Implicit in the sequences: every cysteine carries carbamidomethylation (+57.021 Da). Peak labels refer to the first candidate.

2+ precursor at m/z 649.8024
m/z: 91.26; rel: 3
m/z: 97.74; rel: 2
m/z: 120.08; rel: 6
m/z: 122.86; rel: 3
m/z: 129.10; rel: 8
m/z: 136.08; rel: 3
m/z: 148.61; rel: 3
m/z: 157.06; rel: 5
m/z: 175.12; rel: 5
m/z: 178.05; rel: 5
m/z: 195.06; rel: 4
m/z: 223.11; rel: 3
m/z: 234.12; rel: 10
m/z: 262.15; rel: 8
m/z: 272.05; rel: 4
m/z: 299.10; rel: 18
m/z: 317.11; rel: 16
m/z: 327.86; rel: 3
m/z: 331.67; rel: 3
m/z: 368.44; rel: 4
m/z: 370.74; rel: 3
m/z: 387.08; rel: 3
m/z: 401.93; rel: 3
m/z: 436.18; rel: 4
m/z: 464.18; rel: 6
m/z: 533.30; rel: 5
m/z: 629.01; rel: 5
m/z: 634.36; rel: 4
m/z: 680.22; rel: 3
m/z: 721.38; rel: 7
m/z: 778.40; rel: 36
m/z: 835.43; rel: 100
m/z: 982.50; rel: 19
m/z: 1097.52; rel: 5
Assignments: y1 = 175.12, y2 = 262.15, y5 = 533.30, y6 = 634.36, y7 = 721.38, y8 = 778.40, y9 = 835.43, y10 = 982.50, y11 = 1097.52, b3 = 317.11, b4 = 464.18, b3-H2O = 299.10, a4 = 436.18, imm(F) = 120.08
Sequence: NSN[+0.9840]FGGSTSAISR [fairly high]; alternatively N[+0.9840]SNFGGSTSAISR [very low]
The site of the modification is ambiguous.
Mods: deamidation on N3; Molecular formula: C52H83N17O22; Theoretical neutral mass: 1297.5899 Da; Intensity explained: 75%; Backbone bonds with an ion: 9 of 12; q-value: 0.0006; Source protein: TonB-linked outer membrane protein, SusC/RagA family (SAMN05444388_103393, A0A1M5LAZ5); Measured neutral mass: 1297.590 Da

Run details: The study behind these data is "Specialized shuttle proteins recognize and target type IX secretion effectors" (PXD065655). Sample species: Flavobacterium johnsoniae. Conditions of this sample: strain: CJ1827 (streptomycin-resistant derivative of ATCC 17061); material: cell lysate; medium: Casitone Yeast Extract (CYE); extract: anti-GFP co-immunoprecipitation after DSSO cross-linking. The enzyme used for digestion was trypsin. MS/MS acquired on Q Exactive Plus. Peaks come from MaxQuant's processed lists, in which most multiply charged fragments are given as 1+.